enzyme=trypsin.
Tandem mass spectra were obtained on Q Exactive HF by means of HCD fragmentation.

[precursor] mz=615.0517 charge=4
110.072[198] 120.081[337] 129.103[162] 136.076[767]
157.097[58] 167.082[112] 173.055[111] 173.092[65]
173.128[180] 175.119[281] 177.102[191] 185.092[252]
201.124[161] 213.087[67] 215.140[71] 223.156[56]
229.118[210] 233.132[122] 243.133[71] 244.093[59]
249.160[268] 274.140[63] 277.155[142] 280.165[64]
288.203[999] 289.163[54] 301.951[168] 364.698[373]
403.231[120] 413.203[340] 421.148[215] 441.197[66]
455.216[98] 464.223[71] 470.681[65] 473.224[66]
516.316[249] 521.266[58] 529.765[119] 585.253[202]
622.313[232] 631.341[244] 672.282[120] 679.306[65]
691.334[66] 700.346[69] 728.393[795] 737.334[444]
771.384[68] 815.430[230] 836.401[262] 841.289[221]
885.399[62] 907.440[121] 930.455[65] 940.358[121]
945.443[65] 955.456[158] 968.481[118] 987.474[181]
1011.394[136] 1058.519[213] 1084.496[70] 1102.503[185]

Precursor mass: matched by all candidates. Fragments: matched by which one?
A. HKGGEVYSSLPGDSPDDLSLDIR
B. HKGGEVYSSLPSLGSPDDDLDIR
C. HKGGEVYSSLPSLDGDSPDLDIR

Answer: C, HKGGEVYSSLPSLDGDSPDLDIR. Matched fragment ions of the b and y series: 10 for A, 12 for B and 17 for C.

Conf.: secure
Annotation:
ion	m/z
y2+	288.203
y6+	728.393
immonium Y	136.076
y6++	364.698
PSLD internal	413.203
y1+	175.119
PS internal	185.092
y4+	516.316
y5+	631.341
y7+	815.430
b10+	1058.519
EV internal	229.118
PSLDGD internal	585.253
immonium H	110.072
y10+	1102.503
y9+	987.474
SL-CO internal	173.128
SL internal	201.124
y3+	403.231
b10++	529.765
PS-H2O internal	167.082
DG internal	173.055
b9-H2O++	464.223
y10-H2O+	1084.496
y13++	700.346
b7+	771.384
PD internal	213.087
b9++	473.224
PDLD internal	441.197
y13-H2O++	691.334
b9+	945.443
y8+	930.455
GGE internal	244.093
PS-CO internal	157.097